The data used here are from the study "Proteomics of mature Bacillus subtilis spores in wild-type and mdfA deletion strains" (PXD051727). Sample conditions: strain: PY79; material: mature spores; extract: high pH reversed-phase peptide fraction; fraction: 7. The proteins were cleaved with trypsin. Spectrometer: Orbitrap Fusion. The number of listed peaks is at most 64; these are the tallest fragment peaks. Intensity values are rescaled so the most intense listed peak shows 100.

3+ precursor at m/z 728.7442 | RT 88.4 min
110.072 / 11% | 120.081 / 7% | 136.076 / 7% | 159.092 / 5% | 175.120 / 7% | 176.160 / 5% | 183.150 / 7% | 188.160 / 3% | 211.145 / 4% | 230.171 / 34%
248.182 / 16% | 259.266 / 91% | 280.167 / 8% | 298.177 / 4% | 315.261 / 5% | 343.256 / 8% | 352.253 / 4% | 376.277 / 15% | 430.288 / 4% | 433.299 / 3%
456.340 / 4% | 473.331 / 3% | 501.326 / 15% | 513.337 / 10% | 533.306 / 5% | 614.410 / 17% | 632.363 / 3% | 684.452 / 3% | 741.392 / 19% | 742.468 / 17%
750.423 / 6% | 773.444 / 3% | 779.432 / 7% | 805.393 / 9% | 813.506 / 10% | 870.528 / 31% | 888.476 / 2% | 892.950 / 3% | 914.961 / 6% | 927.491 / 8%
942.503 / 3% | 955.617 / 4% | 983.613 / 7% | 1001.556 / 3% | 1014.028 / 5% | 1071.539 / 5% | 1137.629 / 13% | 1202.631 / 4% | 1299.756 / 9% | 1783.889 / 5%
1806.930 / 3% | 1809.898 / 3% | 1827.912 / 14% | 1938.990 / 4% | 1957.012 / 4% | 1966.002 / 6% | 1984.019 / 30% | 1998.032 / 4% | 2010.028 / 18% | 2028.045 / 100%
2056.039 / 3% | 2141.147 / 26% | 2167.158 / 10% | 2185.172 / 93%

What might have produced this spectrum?
(tmt)-LSALQAGLPLSVPGM(ox)TIDR
Confidence: 99%

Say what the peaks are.
230.171: intact tag
870.528: b7
741.392: y7-CH4SO
614.410: b4
742.468: b5
501.326: b3
1137.629: y11-CH4SO
813.506: b6
805.393: y7
343.256: b1
927.491: y9-CH4SO
175.120: y1
983.613: b8
315.261: a1
430.288: b2
955.617: a8
473.331: a3